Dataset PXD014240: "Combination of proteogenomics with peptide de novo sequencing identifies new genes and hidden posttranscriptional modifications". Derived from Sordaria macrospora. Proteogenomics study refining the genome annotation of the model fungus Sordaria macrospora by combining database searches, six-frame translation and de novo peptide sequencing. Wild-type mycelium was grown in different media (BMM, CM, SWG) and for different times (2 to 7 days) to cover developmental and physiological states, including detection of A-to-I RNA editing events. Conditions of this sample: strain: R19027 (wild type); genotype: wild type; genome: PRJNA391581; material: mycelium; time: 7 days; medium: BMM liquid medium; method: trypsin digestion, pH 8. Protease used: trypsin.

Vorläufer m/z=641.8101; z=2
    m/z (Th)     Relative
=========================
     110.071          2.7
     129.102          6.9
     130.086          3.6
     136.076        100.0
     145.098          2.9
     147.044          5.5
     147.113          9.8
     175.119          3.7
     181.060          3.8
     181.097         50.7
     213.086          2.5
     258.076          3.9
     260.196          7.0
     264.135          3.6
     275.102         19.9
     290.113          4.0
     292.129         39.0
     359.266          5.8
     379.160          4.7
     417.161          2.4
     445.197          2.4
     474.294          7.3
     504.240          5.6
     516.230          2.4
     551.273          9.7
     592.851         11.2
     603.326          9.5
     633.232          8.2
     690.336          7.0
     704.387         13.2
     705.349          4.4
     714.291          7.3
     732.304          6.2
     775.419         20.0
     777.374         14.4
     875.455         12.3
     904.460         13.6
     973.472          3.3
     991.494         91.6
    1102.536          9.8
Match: YQSEATEDVIK, probability 0.99
Modified residues: none
Monoisotopic mass: 1281.6089 Da
Precursor mass error: -2.5 ppm
Explained intensity: 66%
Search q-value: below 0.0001
Source protein: Phosphoenolpyruvate carboxykinase (ATP) (SMACR_00695, A0A8S8ZZC0)
Location: 569-579
Species: Sordaria macrospora
Measured neutral mass: 1281.606 Da
Peak identities: 129.102 is y1-H2O, 130.086 is y1-NH3, 136.076 is Y immonium, 147.113 is y1, 260.196 is y2, 264.135 is a2, 275.102 is b2-NH3, 292.129 is b2, 359.266 is y3, 379.160 is b3, 417.161 is internal-ATED, 474.294 is y4, 551.273 is y10-H2O^2+, 704.387 is y6, 775.419 is y7, 904.460 is y8, 991.494 is y9